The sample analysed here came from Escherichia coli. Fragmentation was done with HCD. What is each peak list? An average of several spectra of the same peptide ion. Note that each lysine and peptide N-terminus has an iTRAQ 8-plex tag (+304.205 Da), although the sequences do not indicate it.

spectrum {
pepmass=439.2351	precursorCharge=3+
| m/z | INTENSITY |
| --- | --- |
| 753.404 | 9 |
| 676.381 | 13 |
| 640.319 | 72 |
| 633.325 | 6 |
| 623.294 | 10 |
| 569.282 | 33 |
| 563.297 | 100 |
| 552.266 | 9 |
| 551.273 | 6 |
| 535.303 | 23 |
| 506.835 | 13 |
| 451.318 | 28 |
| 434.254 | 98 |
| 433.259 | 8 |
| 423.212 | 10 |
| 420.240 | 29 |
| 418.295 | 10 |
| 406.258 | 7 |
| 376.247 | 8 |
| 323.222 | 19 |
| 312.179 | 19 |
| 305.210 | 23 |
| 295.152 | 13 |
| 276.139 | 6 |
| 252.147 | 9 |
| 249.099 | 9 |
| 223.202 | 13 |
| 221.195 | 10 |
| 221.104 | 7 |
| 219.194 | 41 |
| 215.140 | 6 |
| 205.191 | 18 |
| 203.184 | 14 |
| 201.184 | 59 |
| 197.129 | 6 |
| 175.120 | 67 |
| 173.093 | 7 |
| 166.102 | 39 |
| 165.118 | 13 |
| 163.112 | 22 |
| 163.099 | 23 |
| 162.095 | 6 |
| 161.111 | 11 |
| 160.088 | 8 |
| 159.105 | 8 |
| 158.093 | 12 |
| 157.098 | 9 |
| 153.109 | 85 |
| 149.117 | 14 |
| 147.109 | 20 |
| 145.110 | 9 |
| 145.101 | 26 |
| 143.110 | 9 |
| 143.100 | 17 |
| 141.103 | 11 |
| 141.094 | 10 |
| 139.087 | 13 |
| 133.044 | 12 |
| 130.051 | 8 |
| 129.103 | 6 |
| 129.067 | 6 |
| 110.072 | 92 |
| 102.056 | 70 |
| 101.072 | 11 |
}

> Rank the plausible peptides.
EEIAEQHR (confidence 99%)

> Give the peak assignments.
101.072 [Q immonium] | 102.056 [E immonium] | 110.072 [H immonium] | 158.093 [y1-NH3] | 175.120 [y1] | 276.139 [y4-H2O++] | 295.152 [y2-NH3] | 305.210 [tag ion] | 312.179 [y2] | 406.258 [a1] | 423.212 [y3-NH3] | 434.254 [b1] | 535.303 [a2] | 551.273 [y4-H2O] | 563.297 [b2] | 569.282 [y4] | 623.294 [y5-NH3] | 640.319 [y5] | 676.381 [b3] | 753.404 [y6]

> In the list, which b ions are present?
b1, b2 and b3.

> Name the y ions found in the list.
y1, y2, y4, y5 and y6.